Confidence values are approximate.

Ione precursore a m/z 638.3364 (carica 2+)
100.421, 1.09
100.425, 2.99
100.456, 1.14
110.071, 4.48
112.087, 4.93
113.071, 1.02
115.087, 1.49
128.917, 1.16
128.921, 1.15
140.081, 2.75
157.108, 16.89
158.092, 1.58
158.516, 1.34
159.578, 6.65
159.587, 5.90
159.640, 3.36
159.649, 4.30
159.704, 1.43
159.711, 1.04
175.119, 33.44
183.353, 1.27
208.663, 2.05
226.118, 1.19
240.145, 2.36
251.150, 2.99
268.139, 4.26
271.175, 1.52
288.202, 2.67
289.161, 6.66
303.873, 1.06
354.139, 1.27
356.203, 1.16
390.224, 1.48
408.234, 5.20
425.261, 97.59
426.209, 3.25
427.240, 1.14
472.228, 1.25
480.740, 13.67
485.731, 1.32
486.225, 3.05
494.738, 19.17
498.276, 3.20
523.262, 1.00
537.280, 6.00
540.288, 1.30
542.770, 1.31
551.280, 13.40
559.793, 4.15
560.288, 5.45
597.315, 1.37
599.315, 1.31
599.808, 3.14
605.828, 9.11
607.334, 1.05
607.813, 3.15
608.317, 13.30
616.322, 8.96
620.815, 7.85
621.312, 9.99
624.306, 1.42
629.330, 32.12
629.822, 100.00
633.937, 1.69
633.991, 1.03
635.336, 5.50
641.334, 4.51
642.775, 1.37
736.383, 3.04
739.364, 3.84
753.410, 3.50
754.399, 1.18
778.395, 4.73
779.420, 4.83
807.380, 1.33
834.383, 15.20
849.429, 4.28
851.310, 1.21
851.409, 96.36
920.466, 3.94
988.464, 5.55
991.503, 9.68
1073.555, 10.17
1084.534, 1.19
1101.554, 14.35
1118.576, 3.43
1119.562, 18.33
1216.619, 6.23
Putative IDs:
#1 RQAAAHTDHLR 99%
Mods: none | Molecular formula: C52H86N22O16 | Error: -0.8 ppm | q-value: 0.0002 | Source protein: MICOS complex subunit MIC60 (IMMT, Q16891) | Protein's organism: Homo sapiens | Order not shown by the fragments: none
Peak assignments:
ion	m/z
imm(H)	110.071
imm(R-NH3)	112.087
y1-H2O	157.108
y1-NH3	158.092
y1	175.119
HL internal	251.150
b2-NH3	268.139
y2-NH3	271.175
y2	288.202
HTD internal	354.139
b3	356.203
y3-NH3	408.234
y3	425.261
b8++	426.209
b4	427.240
b9-H2O++	485.731
b9-NH3++	486.225
b9++	494.738
b5	498.276
y4-NH3	523.262
y4	540.288
b10-NH3++	542.770
b10++	551.280
y10++	560.288
y5-NH3	624.306
precursor-H2O++	629.330
precursor-NH3++	629.822
b6	635.336
y5	641.334
b7	736.383
y6	778.395
b8-NH3	834.383
y7	849.429
b8	851.409
y8	920.466
b9	988.464
y9	991.503
a10	1073.555
b10-NH3	1084.534
b10	1101.554
y10	1119.562

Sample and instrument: The sample was obtained from Homo sapiens. Recorded for this sample: material: right atrium biopsy; clinical group: mitral valve regurgitation; fraction: 3. Digestion enzyme: trypsin. The fragmentation method was HCD, and the measurements were made on Q Exactive.